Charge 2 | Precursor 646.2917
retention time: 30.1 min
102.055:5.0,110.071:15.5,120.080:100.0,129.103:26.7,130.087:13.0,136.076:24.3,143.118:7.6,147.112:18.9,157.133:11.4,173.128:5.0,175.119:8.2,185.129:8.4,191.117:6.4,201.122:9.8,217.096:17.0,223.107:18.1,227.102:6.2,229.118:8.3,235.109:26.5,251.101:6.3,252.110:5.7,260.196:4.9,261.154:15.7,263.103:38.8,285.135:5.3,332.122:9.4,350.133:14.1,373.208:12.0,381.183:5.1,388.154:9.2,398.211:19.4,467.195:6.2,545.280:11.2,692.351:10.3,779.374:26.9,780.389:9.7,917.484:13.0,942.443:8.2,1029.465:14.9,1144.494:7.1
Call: FDSYSFFHNK
ID confidence: 99%
PTMs: none | Calculated monoisotopic mass: 1290.5669 Da | Bond coverage: 9 of 9 | Stretches of unproven order: none
Labelled peaks: imm(H) at 110.071, imm(F) at 120.080, y(1)-H2O at 129.103, y(1)-NH3 at 130.087, imm(Y) at 136.076, y(1) at 147.112, int. SY-CO at 223.107, a(2) at 235.109, int. SY at 251.101, int. HN at 252.110, y(2) at 261.154, b(2) at 263.103, int. FH at 285.135, b(3)-H2O at 332.122, b(3) at 350.133, y(3)-NH3 at 381.183, y(3) at 398.211, y(4) at 545.280, y(5) at 692.351, y(6) at 779.374, y(7) at 942.443, y(8) at 1029.465, y(9) at 1144.494

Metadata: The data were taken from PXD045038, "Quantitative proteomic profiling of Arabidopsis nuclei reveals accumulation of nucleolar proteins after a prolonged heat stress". The sample comes from Arabidopsis thaliana. Sample conditions: strain: Col-0; material: seedling nuclei; time: 15-day-old seedlings; medium: MS medium with 1% sucrose; extract: nuclear protein extract. The proteins underwent trypsin digestion. Run on Q Exactive Plus.